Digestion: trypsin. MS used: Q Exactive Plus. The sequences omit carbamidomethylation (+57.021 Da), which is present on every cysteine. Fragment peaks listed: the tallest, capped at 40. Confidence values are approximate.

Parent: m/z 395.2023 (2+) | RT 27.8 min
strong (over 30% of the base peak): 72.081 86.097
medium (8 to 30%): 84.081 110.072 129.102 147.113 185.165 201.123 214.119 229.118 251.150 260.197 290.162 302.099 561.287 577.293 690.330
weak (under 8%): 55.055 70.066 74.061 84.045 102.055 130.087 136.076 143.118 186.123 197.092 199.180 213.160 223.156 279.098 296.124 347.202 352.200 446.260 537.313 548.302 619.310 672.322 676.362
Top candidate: VEDADLK (prob. 99%)
PTMs: none
Elemental formula: C33H56N8O14
Calculated mass: 788.3916 Da
Explained intensity: 66%
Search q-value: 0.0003
Taxon: Plasmodium berghei
Precursor neutral mass: 788.390 Da
Order taken from the database: A4-D5
Labelled peaks: 147.113 [y1], 260.197 [y2], 446.260 [y4], 561.287 [y5], 690.330 [y6], 229.118 [b2], 129.102 [y1-H2O], 130.087 [y1-NH3], 672.322 [y6-H2O], 201.123 [a2], 302.099 [int DAD], 72.081 [Imm-V], 84.045 [Imm-E-H2O], 84.081 [Imm-K-NH3], 86.097 [Imm-L/I], 102.055 [Imm-E]